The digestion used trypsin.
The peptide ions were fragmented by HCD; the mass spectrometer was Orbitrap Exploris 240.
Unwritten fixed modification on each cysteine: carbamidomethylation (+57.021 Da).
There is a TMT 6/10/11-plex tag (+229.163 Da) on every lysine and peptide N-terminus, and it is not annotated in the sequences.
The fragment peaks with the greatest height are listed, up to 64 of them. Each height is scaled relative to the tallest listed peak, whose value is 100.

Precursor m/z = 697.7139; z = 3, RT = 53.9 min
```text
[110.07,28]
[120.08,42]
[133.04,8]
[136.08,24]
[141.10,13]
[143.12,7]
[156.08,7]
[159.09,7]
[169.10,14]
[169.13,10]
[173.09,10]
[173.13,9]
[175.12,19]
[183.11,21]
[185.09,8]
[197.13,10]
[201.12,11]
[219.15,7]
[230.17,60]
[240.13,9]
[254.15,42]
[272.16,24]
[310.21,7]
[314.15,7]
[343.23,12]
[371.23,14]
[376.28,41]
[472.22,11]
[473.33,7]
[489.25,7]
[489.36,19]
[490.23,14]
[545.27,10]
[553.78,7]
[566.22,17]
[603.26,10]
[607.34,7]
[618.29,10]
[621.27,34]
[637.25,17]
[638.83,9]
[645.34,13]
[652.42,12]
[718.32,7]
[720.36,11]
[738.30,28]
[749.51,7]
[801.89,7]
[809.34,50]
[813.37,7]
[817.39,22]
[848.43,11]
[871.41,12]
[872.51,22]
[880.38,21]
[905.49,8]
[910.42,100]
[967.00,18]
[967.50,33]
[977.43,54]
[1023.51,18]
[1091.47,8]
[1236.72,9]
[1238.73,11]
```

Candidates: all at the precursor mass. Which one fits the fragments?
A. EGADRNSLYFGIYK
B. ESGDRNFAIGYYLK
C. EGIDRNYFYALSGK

B - ESGDRNFAIGYYLK.

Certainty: near certain
Fragment ions:
120.08,imm. F
136.08,imm. Y
230.17,intact tag
376.28,y1
489.36,y2
553.78,b8 2+
618.29,b4
638.83,b10 2+
652.42,y3
720.36,b11 2+
801.89,b12 2+
871.41,b6-NH3
872.51,y5